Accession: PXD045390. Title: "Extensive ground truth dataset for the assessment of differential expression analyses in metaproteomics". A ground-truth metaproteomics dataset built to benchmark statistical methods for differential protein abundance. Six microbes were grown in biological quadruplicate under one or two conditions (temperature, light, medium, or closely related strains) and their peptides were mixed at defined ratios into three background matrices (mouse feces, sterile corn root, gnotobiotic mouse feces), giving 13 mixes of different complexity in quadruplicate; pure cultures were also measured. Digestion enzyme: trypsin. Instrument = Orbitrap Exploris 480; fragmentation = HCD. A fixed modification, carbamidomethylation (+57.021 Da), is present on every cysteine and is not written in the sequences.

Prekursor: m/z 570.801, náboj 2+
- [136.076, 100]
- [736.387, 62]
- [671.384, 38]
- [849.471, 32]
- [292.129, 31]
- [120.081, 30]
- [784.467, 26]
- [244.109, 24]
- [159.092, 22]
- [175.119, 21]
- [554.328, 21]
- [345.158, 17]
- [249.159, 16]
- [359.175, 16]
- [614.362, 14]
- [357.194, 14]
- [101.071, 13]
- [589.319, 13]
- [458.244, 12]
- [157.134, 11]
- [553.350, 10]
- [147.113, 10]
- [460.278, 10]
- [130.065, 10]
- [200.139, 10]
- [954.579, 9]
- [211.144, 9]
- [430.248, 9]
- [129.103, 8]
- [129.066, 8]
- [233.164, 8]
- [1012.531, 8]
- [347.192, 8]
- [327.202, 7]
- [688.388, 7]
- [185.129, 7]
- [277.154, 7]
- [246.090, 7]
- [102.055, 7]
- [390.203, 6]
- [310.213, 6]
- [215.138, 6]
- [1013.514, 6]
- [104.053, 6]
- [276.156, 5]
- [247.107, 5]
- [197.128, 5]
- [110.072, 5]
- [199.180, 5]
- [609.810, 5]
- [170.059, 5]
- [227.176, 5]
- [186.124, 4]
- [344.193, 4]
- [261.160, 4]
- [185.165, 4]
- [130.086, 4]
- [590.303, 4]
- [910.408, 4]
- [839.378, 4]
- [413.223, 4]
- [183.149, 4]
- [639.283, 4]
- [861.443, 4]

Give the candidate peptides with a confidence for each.
GAYLFELAEK
Match confidence: very strong

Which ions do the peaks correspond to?
101.071 (a2); 102.055 (E immonium); 120.081 (F immonium); 129.066 (b2); 129.103 (y1-H2O); 130.086 (y1-NH3); 136.076 (Y immonium); 147.113 (y1); 157.134 (int LA-CO); 185.129 (int LA); 233.164 (int LF-CO); 249.159 (int YL-CO); 261.160 (int LF); 276.156 (y2); 277.154 (int YL); 292.129 (b3); 347.192 (y3); 390.203 (int LFE); 460.278 (y4); 589.319 (y5); 736.387 (y6); 849.471 (y7); 1012.531 (y8)
Apparently also in the isolation window: WGIIGPGTIAR/2 at m/z 570.83, with 175.119 (y1); 244.109 (b2); 357.194 (b3); 614.362 (y6); 671.384 (y7); 784.467 (y8); 954.579 (y10)